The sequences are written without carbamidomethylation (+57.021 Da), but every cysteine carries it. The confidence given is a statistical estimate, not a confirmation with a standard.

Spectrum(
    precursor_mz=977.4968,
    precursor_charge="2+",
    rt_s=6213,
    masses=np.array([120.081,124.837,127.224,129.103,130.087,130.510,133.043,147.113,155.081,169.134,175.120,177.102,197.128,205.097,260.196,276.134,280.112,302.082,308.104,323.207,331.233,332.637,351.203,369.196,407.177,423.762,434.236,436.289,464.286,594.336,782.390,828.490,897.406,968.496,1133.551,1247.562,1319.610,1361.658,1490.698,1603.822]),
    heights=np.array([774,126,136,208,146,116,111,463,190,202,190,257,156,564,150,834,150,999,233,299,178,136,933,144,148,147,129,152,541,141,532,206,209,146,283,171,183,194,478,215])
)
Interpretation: PGPVIEEVNEEALMDAIK, 0.90
Formula: C85H140N20O30S
Calculated mass: 1952.9765 Da
Precursor mass error: +1.3 ppm
Bond coverage: 8 of 17
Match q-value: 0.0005
From protein: Nascent polypeptide-associated complex subunit alpha-like protein 4 (At4g10480, Q9SZY1)
Position in protein: 2-19
Neutral mass: 1952.979 Da
Stretches of unproven order: P1-G2, P3-V4, E7-V8, N9-D15
Explained peaks: b4 (351.203), b5 (464.286), y13 (1490.698), y1 (147.113), a4 (323.207), y10 (1133.551), y1-H2O (129.103), y12 (1361.658), b2 (155.081), y3 (331.233), a5 (436.289), y2 (260.196), p-H2O^2+ (968.496), y1-NH3 (130.087)

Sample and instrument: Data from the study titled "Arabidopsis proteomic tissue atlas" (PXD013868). The biological material was derived from Arabidopsis thaliana. Conditions of this sample: strain: Columbia-0; genotype: wild type. The digestion used trypsin. The spectra come from Q Exactive HF, and fragmentation was by HCD.